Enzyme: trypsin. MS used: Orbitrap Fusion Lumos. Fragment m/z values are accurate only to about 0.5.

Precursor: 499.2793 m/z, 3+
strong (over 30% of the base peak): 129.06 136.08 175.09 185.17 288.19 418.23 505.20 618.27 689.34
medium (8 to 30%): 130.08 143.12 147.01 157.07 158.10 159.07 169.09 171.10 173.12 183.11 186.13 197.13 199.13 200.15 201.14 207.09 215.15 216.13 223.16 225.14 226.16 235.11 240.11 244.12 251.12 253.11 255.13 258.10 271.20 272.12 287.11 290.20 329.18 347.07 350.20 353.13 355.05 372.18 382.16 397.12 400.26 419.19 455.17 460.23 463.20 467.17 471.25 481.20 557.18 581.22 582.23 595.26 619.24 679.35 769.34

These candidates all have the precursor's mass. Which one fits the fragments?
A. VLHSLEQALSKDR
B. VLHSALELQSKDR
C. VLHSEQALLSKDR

A fits best.

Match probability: 0.99
Peak annotations:
m/z 175.09: y1
m/z 290.20: y2
m/z 418.23: y3
m/z 505.20: y4
m/z 618.27: y5
m/z 689.34: y6
m/z 350.20: b3
m/z 679.35: b6
m/z 157.07: y1-H2O
m/z 185.17: a2